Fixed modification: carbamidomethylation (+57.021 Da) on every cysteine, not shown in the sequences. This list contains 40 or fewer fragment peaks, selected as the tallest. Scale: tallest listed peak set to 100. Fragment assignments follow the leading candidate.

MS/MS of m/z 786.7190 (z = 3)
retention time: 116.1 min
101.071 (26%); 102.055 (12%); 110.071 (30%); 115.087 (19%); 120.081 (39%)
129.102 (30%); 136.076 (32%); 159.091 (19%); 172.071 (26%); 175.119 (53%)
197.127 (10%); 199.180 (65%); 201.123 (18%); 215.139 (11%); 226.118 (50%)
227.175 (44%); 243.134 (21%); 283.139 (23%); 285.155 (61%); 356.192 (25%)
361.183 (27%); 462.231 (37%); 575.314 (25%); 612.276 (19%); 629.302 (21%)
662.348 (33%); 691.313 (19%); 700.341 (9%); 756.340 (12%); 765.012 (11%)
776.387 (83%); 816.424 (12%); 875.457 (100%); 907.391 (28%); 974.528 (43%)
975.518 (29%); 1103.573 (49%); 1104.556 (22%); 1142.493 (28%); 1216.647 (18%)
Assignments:
175.119	y1
361.183	y3
462.231	y4
575.314	y5
662.348	y6
776.387	y7
875.457	y8
974.528	y9
1103.573	y10
1216.647	y11
172.071	b2
285.155	b3
356.192	b4
629.302	b6
700.341	b7
1142.493	b11
612.276	b6-NH3
197.127	internal LT-H2O
201.123	internal SL
215.139	internal LT
226.118	internal PQ
243.134	internal LE
283.139	internal GPQ
101.071	imm(Q)
102.055	imm(E)
Likeliest peptide: NGLACLACGPQLEVVNSLTGER
P(correct): 99%
Modified residues: only the fixed ones; Explained intensity: 67%; Source protein: Protein ELYS (Ahctf1, Q8CJF7); Order not fixed by the main ion series: N1-G2, C5-L6, C8-Q11, G20-E21

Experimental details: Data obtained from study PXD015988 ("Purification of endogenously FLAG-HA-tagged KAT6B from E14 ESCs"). Source organism: Mus musculus. Sample conditions: strain: E14 embryonic stem cells; material: nuclear extract; genotype: endogenous N-terminal FLAG-HA-tagged Kat6b; treatment: FLAG affinity purification, bait KAT6B; extract: anti-FLAG pull-down eluate, in-gel trypsin digest. Enzyme: trypsin. The instrument in this experiment was Orbitrap Fusion Lumos; ions were fragmented by HCD.